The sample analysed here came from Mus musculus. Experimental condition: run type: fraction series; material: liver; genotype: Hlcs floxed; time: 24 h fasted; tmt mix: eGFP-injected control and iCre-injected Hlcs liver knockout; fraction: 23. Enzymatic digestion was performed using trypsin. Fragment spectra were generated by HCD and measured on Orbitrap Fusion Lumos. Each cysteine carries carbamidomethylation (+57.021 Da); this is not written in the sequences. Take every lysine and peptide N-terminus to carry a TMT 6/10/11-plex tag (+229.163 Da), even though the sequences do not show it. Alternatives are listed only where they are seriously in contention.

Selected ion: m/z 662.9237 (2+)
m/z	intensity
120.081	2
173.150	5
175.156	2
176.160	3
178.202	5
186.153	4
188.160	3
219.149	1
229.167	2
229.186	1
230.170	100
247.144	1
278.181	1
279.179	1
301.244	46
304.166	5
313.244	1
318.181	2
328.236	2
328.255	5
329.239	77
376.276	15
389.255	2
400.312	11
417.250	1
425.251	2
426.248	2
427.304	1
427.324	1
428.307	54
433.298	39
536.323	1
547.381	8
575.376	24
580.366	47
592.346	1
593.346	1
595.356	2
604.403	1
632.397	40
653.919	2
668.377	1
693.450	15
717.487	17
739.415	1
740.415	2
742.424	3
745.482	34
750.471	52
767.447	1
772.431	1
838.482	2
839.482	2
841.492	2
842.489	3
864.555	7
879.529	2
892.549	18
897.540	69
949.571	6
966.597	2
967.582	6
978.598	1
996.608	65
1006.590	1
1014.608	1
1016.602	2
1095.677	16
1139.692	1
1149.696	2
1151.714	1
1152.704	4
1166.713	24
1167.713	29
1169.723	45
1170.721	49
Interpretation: VVFGLFGK (99%)
PTMs: only the fixed ones; Calculated monoisotopic mass: 1323.8320 Da; Precursor mass error: +0.6 ppm; Share of listed intensity explained: 75%; Bond coverage: 7 of 7; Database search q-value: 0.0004; Measured neutral mass: 1323.833 Da; Order not fixed by the main ion series: none
Fragment annotation: 120.081 (imm F) | 219.149 (VF-CO internal) | 230.170 (cleaved tag) | 247.144 (VF internal) | 301.244 (a1) | 304.166 (VFG internal) | 318.181 (FGL internal) | 329.239 (b1) | 376.276 (y1) | 400.312 (a2) | 417.250 (VFGL internal) | 428.307 (b2) | 433.298 (y2) | 547.381 (a3) | 575.376 (b3) | 580.366 (y3) | 604.403 (a4) | 632.397 (b4) | 653.919 (p-H2O(2+)) | 693.450 (y4) | 717.487 (a5) | 745.482 (b5) | 750.471 (y5) | 864.555 (a6) | 892.549 (b6) | 897.540 (y6) | 949.571 (b7) | 996.608 (y7)